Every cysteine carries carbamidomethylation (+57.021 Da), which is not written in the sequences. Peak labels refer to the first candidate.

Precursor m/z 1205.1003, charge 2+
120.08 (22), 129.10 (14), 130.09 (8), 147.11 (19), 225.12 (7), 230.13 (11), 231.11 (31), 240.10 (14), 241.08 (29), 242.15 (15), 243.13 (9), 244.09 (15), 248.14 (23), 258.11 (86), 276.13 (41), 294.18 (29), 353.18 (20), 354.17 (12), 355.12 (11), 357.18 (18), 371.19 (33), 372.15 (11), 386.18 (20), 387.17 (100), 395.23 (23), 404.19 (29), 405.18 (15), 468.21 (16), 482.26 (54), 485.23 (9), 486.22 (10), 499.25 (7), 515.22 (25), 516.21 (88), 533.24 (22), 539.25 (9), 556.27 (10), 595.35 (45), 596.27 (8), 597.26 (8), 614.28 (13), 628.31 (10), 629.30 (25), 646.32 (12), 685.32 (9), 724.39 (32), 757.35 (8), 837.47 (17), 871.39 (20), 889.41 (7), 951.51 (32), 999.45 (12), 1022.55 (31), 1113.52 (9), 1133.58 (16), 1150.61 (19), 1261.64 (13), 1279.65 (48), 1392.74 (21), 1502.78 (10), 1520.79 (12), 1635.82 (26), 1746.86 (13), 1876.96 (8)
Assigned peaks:
y1 147.11
y2 294.18
y3 395.23
y4 482.26
y5 595.35
y6 724.39
y7 837.47
y8 951.51
y9 1022.55
y10 1150.61
y11 1279.65
y12 1392.74
y13 1520.79
y14 1635.82
y16 1876.96
b2 276.13
b3 404.19
b4 533.24
b5 646.32
b7 889.41
y1-H2O 129.10
y1-NH3 130.09
y10-NH3 1133.58
y11-H2O 1261.64
y13-H2O 1502.78
y15-NH3 1746.86
b3-H2O 386.18
b3-NH3 387.17
b4-H2O 515.22
b4-NH3 516.21
b5-H2O 628.31
b5-NH3 629.30
b6-NH3 757.35
b7-H2O 871.39
b8-H2O 999.45
b9-NH3 1113.52
a2 248.14
internal EL-H2O 225.12
internal LQ 242.15
internal EL 243.13
internal QD 244.09
internal QEL-H2O 353.18
internal LQD 357.18
internal QEL 371.19
internal QDQ 372.15
internal FQE 405.18
internal LQDQ 485.23
internal QELQ 499.25
immonium F 120.08
Best candidate: QFQELQDQIEQANLELSTFK
Match confidence: 99%
Chemical formula: C106H165N27O37; Measured neutral mass: 2408.186 Da; Order not shown by the fragments: Q1-F2

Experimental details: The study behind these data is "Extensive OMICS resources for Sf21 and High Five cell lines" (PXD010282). Species in the dataset: Spodoptera frugiperda and Trichoplusia ni. Experimental condition: strain: Sf21; material: cells; extract: tryptic peptides, high pH reversed-phase prefractionated; method: MaxQuant Andromeda peak list, HCD FTMS. The protein sample was treated with trypsin for digestion. These are deconvoluted peaks, so an ion of higher charge, the precursor included, can appear at its 1+ m/z.